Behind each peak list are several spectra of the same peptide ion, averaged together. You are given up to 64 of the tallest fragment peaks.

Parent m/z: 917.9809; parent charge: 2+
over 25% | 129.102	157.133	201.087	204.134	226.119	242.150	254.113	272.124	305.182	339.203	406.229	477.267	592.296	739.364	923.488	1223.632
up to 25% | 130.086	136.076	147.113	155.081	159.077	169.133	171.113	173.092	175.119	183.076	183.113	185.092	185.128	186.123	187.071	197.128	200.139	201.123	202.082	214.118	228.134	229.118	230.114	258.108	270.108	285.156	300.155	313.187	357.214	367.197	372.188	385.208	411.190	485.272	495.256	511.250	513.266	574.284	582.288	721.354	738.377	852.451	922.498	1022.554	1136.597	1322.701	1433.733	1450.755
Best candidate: EAAIQVSNVAIFN(deam)ATTGK
Probability correct: 99%
Runners-up: none close
PTMs: deamidation on N13; Calculated monoisotopic mass: 1833.9472 Da; Intensity explained: 77%; Bonds covered: 16 of 17
Peak assignments: b3 = 272.124, y5 = 477.267, y6 = 592.296, y7 = 739.364, b2 = 201.087, y4 = 406.229, y9 = 923.488, y12 = 1223.632, y3 = 305.182, internal-IQ = 242.150, y1-H2O = 129.102, y2 = 204.134, internal-AI-CO = 157.133, b3-H2O = 254.113, y8 = 852.451, a2 = 173.092, b2-H2O = 183.076, internal-SN = 202.082, y13 = 1322.701, b4-H2O = 367.197, b4 = 385.208, internal-SNVA = 372.188, internal-AIQ = 313.187, a4 = 357.214, y1 = 147.113, internal-AI = 185.128, internal-QV = 228.134, internal-QV-CO = 200.139, y2-H2O = 186.123, b5 = 513.266, internal-N(deam)A = 187.071, y1-NH3 = 130.086, y10 = 1022.554, internal-TG = 159.077, b5-H2O = 495.256, y11 = 1136.597, internal-NVA = 285.156, y14 = 1450.755, a5 = 485.272, y14-NH3 = 1433.733, y6-H2O = 574.284, internal-NV = 214.118, y7-H2O = 721.354, internal-VA = 171.113

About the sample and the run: Sample organism: Escherichia coli. Method used for fragmentation: HCD.